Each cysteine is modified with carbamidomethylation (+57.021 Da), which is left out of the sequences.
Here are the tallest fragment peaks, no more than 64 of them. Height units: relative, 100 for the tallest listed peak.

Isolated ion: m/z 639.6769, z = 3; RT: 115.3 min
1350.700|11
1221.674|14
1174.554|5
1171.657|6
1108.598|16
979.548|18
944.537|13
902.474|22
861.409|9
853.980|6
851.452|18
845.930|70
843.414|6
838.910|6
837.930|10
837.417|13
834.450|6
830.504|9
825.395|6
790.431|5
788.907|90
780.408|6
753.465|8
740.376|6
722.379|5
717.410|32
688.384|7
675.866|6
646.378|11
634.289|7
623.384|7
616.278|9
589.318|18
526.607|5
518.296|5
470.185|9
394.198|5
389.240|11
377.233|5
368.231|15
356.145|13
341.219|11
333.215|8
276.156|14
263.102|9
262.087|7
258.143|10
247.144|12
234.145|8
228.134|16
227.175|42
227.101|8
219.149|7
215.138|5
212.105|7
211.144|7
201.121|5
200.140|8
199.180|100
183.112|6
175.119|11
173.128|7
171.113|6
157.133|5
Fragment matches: y2 +EK (276.156); y3 +I (389.240); y5 +AE (589.318); y6 +V (688.384); y7 +Y (851.452); y8 +K (979.548); y9 +E (1108.598); y10 +I (1221.674); y11 +E (1350.700); y11++ (675.866); y12++ +E (740.376); y13++ +P (788.907); y14++ +N (845.930); y15++ +L (902.474); b2 +IL (227.175); b3 +N (341.219); y2-H2O (258.143); y14-NH3++ (837.417); a2 (199.180); VA internal (171.113); LN-CO internal (200.140); NP internal (212.105); PE internal (227.101); LN internal (228.134); PEE internal (356.145); NPEE internal (470.185)
Peptide call: ILNPEEIEKYVAEIEK (99%)
Mods: none
Formula: C87H141N19O29
Monoisotopic mass: 1916.0143 Da
Bond coverage: 13 of 15
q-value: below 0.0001
Precursor neutral mass: 1916.009 Da
Order not shown by the fragments: A12-E13, E15-K16

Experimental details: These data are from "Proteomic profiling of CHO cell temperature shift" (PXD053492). Species of origin: Cricetulus griseus. Recorded for this sample: strain: CHO-K1 (monoclonal antibody producing); material: cells; medium: SFM-II; treatment: 37 °C (no shift). Digestion protease: trypsin. The instrument was Orbitrap Eclipse, and the fragmentation method was HCD.